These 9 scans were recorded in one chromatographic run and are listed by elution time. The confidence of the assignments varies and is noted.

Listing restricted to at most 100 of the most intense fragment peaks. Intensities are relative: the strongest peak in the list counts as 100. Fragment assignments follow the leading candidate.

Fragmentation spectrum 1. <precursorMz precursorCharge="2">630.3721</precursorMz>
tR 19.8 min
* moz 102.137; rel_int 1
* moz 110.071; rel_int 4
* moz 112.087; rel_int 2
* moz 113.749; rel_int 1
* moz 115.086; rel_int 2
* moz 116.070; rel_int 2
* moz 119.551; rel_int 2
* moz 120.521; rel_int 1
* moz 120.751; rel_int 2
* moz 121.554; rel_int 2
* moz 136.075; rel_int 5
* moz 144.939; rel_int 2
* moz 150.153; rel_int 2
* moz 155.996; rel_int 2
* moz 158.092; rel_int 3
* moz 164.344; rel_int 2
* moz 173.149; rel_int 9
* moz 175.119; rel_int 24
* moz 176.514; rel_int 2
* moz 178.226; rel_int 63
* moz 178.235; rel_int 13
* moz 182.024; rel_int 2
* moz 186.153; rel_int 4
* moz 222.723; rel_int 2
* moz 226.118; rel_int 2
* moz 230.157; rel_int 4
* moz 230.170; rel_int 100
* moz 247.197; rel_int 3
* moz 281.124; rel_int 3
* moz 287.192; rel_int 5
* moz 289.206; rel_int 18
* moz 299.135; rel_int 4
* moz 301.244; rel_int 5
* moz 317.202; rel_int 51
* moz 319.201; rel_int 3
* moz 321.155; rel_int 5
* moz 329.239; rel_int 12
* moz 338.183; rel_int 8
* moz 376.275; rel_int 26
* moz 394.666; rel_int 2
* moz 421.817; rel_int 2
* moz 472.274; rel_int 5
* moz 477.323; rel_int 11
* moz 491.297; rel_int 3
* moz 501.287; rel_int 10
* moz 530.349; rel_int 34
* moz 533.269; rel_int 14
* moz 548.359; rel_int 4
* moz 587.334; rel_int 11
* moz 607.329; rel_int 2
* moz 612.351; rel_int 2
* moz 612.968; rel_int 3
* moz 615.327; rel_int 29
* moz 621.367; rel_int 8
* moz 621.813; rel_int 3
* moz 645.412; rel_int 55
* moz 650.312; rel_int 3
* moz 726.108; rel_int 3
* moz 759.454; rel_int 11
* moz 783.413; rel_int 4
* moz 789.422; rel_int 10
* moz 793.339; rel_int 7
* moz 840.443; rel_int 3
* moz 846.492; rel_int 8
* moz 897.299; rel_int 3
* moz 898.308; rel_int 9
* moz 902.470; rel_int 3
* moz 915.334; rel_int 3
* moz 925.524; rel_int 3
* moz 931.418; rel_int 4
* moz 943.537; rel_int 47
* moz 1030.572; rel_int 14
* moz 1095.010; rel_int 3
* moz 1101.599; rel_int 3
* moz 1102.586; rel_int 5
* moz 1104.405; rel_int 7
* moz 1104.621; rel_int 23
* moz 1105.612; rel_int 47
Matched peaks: 230.170 whole tag, 317.202 b1, 943.537 y7, 376.275 y1, 289.206 a1, 759.454 y5, 477.323 y2, 501.287 b3, 621.367 p-H2O²⁺, 846.492 y6, 472.274 y7²⁺, 783.413 b6, 925.524 y7-H2O
Candidate: [+229.1629]-SPSPQGTK[+229.1629] [50%]

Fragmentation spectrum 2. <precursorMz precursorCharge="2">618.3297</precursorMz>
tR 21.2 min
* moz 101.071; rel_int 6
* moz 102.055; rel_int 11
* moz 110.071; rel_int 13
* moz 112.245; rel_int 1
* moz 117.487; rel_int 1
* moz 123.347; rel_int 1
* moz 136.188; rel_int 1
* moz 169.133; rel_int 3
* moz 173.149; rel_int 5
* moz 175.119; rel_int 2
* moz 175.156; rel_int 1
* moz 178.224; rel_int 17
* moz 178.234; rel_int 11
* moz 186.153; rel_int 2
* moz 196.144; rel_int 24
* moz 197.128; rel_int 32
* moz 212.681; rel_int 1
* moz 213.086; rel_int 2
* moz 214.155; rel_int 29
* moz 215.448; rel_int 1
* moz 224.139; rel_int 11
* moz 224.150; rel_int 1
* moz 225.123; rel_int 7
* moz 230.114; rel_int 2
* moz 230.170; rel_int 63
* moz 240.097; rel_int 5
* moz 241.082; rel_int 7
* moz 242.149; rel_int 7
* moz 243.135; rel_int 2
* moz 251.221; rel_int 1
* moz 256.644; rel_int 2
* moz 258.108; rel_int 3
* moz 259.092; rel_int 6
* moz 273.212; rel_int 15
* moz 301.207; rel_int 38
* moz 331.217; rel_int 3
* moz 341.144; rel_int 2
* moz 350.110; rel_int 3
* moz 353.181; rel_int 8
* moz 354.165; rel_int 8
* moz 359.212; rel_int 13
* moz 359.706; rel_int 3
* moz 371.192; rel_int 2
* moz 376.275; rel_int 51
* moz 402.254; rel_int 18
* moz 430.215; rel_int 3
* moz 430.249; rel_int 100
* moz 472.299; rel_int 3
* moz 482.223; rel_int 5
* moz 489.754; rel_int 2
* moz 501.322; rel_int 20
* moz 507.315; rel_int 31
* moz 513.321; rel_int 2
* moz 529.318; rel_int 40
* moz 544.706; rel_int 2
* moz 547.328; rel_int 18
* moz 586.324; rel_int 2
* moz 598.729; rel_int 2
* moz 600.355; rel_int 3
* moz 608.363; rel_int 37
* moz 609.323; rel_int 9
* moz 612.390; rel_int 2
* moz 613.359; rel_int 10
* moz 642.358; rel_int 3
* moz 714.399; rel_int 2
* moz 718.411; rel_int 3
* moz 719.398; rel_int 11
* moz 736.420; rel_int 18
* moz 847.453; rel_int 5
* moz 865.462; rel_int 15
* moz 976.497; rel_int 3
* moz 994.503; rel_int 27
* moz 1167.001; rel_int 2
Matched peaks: none made
Candidate: no reliable match

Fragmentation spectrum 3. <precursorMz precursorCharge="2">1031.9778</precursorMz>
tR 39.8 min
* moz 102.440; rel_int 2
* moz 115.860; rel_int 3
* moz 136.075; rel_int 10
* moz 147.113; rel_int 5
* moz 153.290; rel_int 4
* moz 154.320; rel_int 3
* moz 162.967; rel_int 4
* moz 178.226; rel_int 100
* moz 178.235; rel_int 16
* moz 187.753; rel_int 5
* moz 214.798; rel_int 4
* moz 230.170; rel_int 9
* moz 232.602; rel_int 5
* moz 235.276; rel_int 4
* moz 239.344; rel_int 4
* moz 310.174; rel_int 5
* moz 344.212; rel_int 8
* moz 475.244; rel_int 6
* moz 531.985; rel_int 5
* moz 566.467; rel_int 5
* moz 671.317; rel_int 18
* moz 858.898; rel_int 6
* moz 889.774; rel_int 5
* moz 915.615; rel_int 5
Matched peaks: none made
Candidate: unknown

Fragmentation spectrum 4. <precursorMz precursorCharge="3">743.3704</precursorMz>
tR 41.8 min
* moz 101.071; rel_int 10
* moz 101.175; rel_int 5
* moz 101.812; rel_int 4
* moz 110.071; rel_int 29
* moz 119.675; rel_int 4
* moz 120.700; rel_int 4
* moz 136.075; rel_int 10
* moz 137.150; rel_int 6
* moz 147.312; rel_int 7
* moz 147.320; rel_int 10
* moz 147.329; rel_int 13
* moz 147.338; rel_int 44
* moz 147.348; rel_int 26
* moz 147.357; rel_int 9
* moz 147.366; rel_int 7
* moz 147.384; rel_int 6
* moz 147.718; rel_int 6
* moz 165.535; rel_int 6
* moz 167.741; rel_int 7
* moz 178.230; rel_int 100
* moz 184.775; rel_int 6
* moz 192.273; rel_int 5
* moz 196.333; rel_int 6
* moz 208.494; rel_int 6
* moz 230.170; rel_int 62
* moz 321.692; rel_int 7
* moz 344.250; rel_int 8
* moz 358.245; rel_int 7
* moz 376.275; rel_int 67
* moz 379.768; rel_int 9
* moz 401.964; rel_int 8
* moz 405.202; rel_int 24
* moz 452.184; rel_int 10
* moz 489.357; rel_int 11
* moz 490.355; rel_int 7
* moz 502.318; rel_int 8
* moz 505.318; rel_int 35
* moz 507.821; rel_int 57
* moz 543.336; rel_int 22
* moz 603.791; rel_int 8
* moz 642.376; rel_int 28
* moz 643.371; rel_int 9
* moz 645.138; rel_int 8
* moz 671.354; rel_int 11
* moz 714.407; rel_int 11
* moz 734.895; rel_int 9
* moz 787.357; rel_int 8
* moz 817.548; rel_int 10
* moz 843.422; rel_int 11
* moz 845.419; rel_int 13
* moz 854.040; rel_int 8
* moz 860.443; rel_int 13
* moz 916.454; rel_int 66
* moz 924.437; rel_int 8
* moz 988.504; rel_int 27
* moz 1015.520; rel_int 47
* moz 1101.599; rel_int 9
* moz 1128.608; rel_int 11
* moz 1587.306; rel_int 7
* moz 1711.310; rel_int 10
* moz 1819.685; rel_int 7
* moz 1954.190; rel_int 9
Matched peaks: none made
Candidate: no confident match

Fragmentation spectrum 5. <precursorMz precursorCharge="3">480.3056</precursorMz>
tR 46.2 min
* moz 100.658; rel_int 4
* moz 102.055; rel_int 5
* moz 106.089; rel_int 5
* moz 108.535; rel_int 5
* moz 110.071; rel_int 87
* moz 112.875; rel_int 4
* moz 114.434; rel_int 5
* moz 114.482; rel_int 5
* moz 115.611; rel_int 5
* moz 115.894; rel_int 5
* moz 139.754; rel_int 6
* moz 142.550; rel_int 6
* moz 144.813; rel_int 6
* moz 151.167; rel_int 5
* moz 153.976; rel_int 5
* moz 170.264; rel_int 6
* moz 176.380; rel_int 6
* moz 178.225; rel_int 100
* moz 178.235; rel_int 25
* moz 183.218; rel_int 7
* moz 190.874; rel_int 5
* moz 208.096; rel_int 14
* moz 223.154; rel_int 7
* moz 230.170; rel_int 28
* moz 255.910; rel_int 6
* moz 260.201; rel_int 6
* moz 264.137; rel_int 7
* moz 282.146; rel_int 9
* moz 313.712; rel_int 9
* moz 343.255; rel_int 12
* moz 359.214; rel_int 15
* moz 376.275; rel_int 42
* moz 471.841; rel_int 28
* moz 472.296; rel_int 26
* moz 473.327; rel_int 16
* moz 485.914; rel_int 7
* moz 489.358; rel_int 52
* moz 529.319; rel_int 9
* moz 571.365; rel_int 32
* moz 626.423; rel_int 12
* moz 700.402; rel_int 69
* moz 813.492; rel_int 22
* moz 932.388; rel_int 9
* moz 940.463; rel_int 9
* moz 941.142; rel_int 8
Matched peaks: 110.071 imm. H, 700.402 b4, 489.358 y2, 376.275 y1, 571.365 b3, 230.170 whole tag, 472.296 b2, 813.492 b5, 359.214 b1, 626.423 y3, 313.712 y3²⁺, 102.055 imm. E
Candidate: [+229.1629]-ELVELHLK[+229.1629] [95%]

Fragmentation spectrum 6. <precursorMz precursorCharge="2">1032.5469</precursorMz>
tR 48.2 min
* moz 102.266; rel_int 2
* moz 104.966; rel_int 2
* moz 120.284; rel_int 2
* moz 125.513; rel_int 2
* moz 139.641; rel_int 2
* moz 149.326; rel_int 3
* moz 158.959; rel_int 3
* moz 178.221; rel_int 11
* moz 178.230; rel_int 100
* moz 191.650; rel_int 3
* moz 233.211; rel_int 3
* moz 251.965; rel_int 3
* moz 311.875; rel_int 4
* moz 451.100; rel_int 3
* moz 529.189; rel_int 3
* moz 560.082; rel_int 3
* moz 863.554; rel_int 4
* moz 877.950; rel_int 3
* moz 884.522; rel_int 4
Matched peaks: none made
Candidate: unknown

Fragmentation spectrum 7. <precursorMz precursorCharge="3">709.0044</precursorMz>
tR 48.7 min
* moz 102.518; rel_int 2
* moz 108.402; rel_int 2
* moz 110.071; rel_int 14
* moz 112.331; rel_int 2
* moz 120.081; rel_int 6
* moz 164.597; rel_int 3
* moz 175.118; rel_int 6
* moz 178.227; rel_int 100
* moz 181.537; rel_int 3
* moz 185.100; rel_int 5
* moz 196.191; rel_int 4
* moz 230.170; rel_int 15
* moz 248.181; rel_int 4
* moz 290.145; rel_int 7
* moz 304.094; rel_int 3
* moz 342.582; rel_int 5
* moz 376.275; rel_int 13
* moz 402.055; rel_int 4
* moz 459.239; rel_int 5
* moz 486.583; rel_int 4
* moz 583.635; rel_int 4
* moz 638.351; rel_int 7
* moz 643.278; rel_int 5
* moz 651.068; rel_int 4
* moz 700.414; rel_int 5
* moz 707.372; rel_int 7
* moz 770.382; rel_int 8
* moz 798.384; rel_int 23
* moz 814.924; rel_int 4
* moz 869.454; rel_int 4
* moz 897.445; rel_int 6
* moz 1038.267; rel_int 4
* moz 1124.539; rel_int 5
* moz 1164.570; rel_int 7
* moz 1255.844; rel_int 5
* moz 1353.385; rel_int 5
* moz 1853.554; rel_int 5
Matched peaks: 798.384 b5, 230.170 whole tag, 110.071 imm. H, 770.382 a5, 290.145 y2, 638.351 b4, 120.081 imm. F, 175.118 y1, 897.445 b6, 643.278 y5, 869.454 a6
Candidate: [+229.1629]-FFGGC[+57.0215]VPEM[+15.9949]VLTHDDR [90%]

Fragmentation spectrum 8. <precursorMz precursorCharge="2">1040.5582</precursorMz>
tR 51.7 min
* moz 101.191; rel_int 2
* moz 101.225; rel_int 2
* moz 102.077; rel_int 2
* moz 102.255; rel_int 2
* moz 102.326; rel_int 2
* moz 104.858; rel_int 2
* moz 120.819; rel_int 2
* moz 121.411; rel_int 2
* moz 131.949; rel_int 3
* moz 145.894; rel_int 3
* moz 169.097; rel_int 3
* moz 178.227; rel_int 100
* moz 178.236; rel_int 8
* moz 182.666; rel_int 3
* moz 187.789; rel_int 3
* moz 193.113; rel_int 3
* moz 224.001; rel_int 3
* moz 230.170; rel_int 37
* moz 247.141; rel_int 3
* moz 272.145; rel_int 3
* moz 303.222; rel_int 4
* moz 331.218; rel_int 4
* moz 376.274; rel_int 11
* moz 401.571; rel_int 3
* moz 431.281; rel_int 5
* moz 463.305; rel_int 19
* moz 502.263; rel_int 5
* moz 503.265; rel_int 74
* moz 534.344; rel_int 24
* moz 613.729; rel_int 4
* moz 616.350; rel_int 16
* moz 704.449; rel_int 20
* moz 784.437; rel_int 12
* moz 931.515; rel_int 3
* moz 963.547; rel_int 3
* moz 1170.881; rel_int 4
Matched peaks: 503.265 b3, 230.170 whole tag, 534.344 y3, 704.449 y5, 463.305 y2, 616.350 b4, 784.437 b6, 376.274 y1, 331.218 b1, 303.222 a1, 931.515 b7, 963.547 y7, 169.097 int. PA
Candidate: [+229.1629]-TGDLPAFGEC[+57.0215]VGIASK[+229.1629] [99%]

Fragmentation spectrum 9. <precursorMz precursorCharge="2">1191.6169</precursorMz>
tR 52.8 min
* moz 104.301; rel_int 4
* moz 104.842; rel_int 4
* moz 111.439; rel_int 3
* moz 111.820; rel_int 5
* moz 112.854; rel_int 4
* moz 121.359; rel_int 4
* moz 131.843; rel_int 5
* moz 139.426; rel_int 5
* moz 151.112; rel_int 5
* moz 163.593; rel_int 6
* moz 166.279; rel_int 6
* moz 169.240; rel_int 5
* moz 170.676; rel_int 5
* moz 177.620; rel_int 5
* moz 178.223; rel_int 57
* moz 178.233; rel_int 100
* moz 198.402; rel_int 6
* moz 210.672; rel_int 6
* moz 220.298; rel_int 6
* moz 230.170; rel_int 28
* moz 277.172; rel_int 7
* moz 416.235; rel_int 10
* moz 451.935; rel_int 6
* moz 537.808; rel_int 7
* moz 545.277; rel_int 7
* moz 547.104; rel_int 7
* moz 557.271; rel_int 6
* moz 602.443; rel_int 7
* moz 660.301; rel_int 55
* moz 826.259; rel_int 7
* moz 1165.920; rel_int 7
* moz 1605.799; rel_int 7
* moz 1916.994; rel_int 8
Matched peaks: 660.301 b4, 230.170 whole tag, 416.235 b2, 545.277 b3, 602.443 y3
Candidate: [+229.1629]-ADEDPIM[+15.9949]GFHQM[+15.9949]FLLK[+229.1629] [90%]

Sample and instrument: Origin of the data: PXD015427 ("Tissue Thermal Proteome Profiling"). Source organism: Rattus norvegicus. The protein sample was treated with trypsin for digestion. For these measurements the instrument was Q Exactive and fragmentation was done by HCD.